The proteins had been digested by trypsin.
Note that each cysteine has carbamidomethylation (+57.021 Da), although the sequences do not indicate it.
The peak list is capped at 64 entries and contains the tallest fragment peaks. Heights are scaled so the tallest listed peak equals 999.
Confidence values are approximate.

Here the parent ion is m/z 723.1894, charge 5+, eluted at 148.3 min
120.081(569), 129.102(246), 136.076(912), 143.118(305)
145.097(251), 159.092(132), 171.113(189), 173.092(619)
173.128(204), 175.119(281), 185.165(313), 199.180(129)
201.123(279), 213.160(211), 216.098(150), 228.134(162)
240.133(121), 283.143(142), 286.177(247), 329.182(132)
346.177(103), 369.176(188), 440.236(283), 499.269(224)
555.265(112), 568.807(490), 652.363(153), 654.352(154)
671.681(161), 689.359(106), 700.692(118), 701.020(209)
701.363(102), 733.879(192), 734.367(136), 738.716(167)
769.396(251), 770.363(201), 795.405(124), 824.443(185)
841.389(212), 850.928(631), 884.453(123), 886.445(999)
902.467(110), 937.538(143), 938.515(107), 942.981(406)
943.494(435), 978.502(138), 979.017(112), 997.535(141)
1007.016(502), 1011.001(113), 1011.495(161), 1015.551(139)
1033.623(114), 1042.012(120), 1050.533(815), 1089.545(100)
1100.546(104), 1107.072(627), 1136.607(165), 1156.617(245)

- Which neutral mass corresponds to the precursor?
  By the relation M = (m/z − 1.00728) × 5, M is 3610.911 Da.

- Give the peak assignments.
  175.12 -> y1 +R; 440.24 -> y4 +GAH; 555.27 -> y5 +D; 770.36 -> y7 +SQ; 841.39 -> y8 +A; 733.88 -> y14(2+); 769.40 -> y15(2+) +A; 850.93 -> y16(2+) +Y; 886.45 -> y17(2+) +A; 942.98 -> y18(2+) +L; 978.50 -> y19(2+) +A; 1007.02 -> y20(2+) +G; 671.68 -> y20(3+); 1050.53 -> y21(2+) +S; 700.69 -> y21(3+); 1107.07 -> y22(2+) +L; 1156.62 -> y23(2+) +V; 173.09 -> b2 +TA; 286.18 -> b3 +L; 654.35 -> b7; 824.44 -> b9 +LG; 937.54 -> b10 +L; 1042.01 -> y21-NH3(2+); 145.10 -> a2; 143.12 -> internal-LG-CO; 171.11 -> internal-LG; 173.13 -> internal-SL-CO; 185.17 -> internal-LV-CO; 201.12 -> internal-SL; 213.16 -> internal-LV; 216.10 -> internal-SQ; 240.13 -> internal-PAA; 329.18 -> internal-LSGA; 369.18 -> internal-PAAE; 136.08 -> immonium Y; 701.02 -> y21(3+)+i

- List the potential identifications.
  TALPAAELGLYSLVLSGALAYAGRGLLEASQDGAHR (confidence 0.99)